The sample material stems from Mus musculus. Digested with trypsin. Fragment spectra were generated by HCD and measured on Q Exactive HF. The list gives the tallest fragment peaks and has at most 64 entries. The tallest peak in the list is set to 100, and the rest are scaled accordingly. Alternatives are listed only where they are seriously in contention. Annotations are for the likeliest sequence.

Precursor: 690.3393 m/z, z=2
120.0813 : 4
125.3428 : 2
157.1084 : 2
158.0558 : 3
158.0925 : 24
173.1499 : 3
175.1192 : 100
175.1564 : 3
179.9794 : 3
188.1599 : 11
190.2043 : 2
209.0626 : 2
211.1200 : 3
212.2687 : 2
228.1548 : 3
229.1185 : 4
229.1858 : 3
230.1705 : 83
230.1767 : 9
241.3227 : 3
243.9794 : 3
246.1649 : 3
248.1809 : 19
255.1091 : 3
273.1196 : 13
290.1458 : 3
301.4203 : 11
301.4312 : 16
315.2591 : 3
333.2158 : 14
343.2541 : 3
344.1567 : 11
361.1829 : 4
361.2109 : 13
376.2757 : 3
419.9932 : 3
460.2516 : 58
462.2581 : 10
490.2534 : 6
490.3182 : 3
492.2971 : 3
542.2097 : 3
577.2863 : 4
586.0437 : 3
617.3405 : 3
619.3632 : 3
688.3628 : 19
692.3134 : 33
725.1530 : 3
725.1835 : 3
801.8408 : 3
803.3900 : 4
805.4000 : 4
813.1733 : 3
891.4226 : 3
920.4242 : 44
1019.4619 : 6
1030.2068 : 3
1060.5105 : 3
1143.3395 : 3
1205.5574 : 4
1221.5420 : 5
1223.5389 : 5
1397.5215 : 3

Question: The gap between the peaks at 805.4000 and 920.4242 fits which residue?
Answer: A difference of 115.0242 is observed; it matches aspartate (D), residue mass 115.0269.

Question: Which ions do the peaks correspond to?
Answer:
ion	m/z
y1 +R	175.12
y2 +D	290.15
y3 +A	361.18
y4 +V	460.25
y6 +LD	688.36
y7 +D	803.39
y9 +ES	1019.46
b1 +(+229.16)-M	361.21
b2 +E	490.25
b3 +S	577.29
b4 +D	692.31
b5 +L	805.40
b6 +D	920.42
b9 +VAD	1205.56
y1-H2O	157.11
y1-NH3	158.09
y2-NH3	273.12
y3-NH3	344.16
a1	333.22
a2	462.26
internal DL	229.12
intact tag	230.17

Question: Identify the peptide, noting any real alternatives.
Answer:
1. (+229.16)-MESDLDVADR (prob. 99%)